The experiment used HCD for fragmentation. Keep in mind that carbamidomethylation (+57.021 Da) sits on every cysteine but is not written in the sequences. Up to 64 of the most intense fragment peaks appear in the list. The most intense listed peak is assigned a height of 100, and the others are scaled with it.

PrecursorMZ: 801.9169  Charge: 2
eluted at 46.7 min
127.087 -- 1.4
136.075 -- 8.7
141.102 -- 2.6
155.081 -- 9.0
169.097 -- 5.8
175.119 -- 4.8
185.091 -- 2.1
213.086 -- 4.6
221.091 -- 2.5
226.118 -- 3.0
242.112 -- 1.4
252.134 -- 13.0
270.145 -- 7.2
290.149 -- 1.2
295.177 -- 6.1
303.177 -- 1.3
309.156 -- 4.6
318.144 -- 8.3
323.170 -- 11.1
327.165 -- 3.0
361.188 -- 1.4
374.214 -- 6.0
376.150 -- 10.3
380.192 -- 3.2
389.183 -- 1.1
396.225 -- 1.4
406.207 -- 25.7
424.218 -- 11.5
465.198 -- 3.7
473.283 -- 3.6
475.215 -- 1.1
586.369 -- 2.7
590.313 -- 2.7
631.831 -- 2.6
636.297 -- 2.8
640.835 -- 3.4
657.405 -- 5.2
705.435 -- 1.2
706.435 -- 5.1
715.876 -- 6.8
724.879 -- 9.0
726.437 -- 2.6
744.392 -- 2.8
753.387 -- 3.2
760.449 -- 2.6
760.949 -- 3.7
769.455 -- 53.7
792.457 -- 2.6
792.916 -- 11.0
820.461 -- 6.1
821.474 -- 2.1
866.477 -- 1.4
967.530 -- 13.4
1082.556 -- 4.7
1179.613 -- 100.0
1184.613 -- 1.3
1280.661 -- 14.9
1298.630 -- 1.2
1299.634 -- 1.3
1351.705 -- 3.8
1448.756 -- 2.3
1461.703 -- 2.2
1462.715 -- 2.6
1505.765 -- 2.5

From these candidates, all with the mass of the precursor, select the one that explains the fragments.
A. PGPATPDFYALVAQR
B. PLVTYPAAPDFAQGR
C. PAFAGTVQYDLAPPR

A, peptide PGPATPDFYALVAQR.

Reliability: 99%
Interpreted peaks: a2 at 127.087; imm. Y at 136.075; int. PA-CO at 141.102; b2 at 155.081; int. PA at 169.097; y1 at 175.119; int. PD-CO at 185.091; int. PD at 213.086; int. GPA at 226.118; b3 at 252.134; int. PAT at 270.145; a4 at 295.177; y2 at 303.177; b4 at 323.170; int. GPAT at 327.165; y3 at 374.214; a5 at 396.225; b5-H2O at 406.207; b5 at 424.218; y4 at 473.283; y5 at 586.369; y10++ at 590.313; y11-H2O++ at 631.831; b7 at 636.297; y11++ at 640.835; y6 at 657.405; y13-H2O++ at 715.876; y13++ at 724.879; y14-H2O++ at 744.392; y14++ at 753.387; prec-H2O++ at 792.916; y7 at 820.461; y8 at 967.530; y9 at 1082.556; y10 at 1179.613; y11 at 1280.661; y12 at 1351.705; y13 at 1448.756; y14 at 1505.765